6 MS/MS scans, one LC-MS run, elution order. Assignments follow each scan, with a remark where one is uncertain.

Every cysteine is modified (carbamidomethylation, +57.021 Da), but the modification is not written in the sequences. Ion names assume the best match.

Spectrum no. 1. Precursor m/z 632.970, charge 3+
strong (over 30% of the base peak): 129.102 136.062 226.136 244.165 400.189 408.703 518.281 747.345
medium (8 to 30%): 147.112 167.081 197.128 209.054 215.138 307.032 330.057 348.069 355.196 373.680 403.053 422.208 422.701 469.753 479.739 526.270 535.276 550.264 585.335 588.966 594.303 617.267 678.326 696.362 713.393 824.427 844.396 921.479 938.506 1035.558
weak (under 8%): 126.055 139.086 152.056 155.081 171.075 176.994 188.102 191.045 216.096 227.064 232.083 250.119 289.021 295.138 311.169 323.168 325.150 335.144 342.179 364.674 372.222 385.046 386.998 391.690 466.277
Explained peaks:
  147.112 y1
  244.165 y2
  372.222 y3
  585.335 y5
  713.393 y6
  938.506 y8
  469.753 y8++
  1035.558 y9
  518.281 y9++
  216.096 b2
  129.102 y1-H2O
  355.196 y3-NH3
  696.362 y6-NH3
  824.427 y7-NH3
  921.479 y8-NH3
  311.169 b3-H2O
  550.264 b5-NH3
  678.326 b6-NH3
  479.739 b9-H3PO4++
  188.102 a2
  323.168 int(PPQ)
  342.179 int(QNV)
Top candidate: QSLTHQS[+79.9663]PPQQNVQPK
Conf.: fairly high
Residues whose order the peaks leave open: Q1-S2, L3-S7, P9-Q10, N12-V13

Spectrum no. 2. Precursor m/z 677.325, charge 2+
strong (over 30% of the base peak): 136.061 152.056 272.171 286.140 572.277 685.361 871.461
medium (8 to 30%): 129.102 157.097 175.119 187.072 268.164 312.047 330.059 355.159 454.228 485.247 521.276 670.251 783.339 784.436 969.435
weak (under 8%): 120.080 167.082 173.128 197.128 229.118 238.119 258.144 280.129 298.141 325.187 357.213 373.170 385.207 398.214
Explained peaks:
  175.119 y1
  272.171 y2
  670.251 y6
  783.339 y7
  969.435 y9
  157.097 b2
  286.140 b3
  385.207 b4
  398.214 y4-H3PO4
  485.247 y5-H3PO4
  572.277 y6-H3PO4
  685.361 y7-H3PO4
  784.436 y8-H3PO4
  871.461 y9-H3PO4
  454.228 b5-H2O
  129.102 a2
  258.144 a3
  357.213 a4
  187.072 int(GE)
  229.118 int(EV)
  373.170 int(GEVS)
Top candidate: VGEVSVLSSGS[+79.9663]PR
Conf.: fairly high
Residues whose order the peaks leave open: V1-G2, S5-V6, S8-S11

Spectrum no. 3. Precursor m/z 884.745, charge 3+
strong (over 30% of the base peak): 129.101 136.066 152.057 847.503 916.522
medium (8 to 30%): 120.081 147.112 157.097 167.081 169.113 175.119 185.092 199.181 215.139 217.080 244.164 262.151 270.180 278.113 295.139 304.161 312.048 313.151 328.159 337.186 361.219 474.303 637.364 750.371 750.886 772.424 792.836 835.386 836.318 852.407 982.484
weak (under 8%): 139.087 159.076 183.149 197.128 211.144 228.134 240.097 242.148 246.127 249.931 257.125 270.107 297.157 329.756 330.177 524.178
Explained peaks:
  175.119 y1
  262.151 y2
  361.219 y3
  474.303 y4
  637.364 y5
  847.503 y7
  852.407 y14++
  982.484 y16++
  185.092 b2
  313.151 b3
  836.318 b7
  916.522 y8-H3PO4
  167.081 b2-H2O
  295.139 b3-H2O
  157.097 a2
  183.149 int(PL-CO)
  211.144 int(PL)
  217.080 int(SE)
  242.148 int(IQ)
  257.125 int(QQ)
  524.178 int(CSEF)
  120.081 immonium F
Top candidate: PSQCSEFIQQSSMKS[+79.9663]PLYLVSR
Conf.: high
Residues whose order the peaks leave open: P1-S2, C4-E6, Q9-S15, P16-L17

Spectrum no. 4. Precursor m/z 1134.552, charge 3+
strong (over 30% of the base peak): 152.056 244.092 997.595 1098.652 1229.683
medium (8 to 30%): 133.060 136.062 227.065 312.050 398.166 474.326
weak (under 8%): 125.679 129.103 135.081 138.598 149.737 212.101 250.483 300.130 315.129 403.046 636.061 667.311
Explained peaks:
  474.326 y4
  997.595 y9
  1098.652 y10
  1229.683 y11
  244.092 b2
  315.129 b3
  129.103 y1-H2O
  227.065 b2-NH3
  398.166 b4-H2O
Top candidate: DQATENTS[+79.9663]PLNTPHTSANLVMTPQGQLLTLK isolated at M+1
Conf.: very low
Competing matches: DQATENTSPLNT[+79.9663]PHTSANLVMTPQGQLLTLK isolated at M+1 [very low]; DQATENTSPLNTPHTS[+79.9663]ANLVMTPQGQLLTLK isolated at M+1 [very low]
The fragments leave the site open.

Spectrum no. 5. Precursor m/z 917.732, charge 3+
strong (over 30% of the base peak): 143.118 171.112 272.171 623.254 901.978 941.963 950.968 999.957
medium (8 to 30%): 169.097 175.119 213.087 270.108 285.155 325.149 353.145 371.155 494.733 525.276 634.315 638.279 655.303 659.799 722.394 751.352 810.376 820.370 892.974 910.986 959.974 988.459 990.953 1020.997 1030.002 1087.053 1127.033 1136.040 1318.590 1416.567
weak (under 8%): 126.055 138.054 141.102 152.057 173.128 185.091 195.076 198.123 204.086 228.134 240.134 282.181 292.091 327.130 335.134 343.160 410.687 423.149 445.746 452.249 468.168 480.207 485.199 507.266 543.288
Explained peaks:
  175.119 y1
  272.171 y2
  623.254 y5
  751.352 y6
  171.112 b2
  285.155 b3
  655.303 b7
  525.276 y5-H3PO4
  820.370 y7-H3PO4
  410.687 y7-H3PO4++
  988.459 y9-H3PO4
  494.733 y9-H3PO4++
  1416.567 y13-H3PO4
  999.957 y19-H3PO4++
  480.207 b5-NH3
  638.279 b7-NH3
  143.118 a2
  141.102 int(PA-CO)
  169.097 int(PA)
  185.091 int(PS)
  213.087 int(PD)
  228.134 int(LN)
  270.108 int(PDG)
  282.181 int(PAL)
  327.130 int(NPD)
  371.155 int(PDGT)
Top candidate: GLNPDGTPALSTLGGFS[+79.9663]PAS[+79.9663]KPSS[+79.9663]PR
Conf.: medium
Competing matches: GLNPDGTPALSTLGGFS[+79.9663]PAS[+79.9663]KPS[+79.9663]SPR [very low]
The fragments leave the site open.

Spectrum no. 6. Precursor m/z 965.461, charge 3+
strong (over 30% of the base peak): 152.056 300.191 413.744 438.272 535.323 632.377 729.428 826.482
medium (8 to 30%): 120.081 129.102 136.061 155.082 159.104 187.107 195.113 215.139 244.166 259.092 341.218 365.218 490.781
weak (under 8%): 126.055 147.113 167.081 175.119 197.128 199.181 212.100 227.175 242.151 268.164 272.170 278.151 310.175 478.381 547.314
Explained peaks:
  147.113 y1
  244.166 y2
  341.218 y3
  438.272 y4
  535.323 y5
  268.164 y5++
  632.377 y6
  729.428 y7
  365.218 y7++
  826.482 y8
  413.744 y8++
  187.107 b2
  300.191 b3
  129.102 y1-H2O
  490.781 y10-H3PO4++
  195.113 int(PP)
  199.181 int(LL-CO)
  227.175 int(LL)
  259.092 int(EE)
Top candidate: SVLLGVDLGSMDEEEEIAT[+79.9663]PPPPPPPK
Conf.: medium
Competing matches: SVLLGVDLGS[+79.9663]MDEEEEIATPPPPPPPK [very low]
The fragments leave the site open.

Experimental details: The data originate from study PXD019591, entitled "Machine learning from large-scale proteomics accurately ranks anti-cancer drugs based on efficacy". Material from Homo sapiens was analysed. Experimental condition: material: cancer cell line. Peptides were generated by digestion with trypsin. What were the spectra measured on? Q Exactive Plus.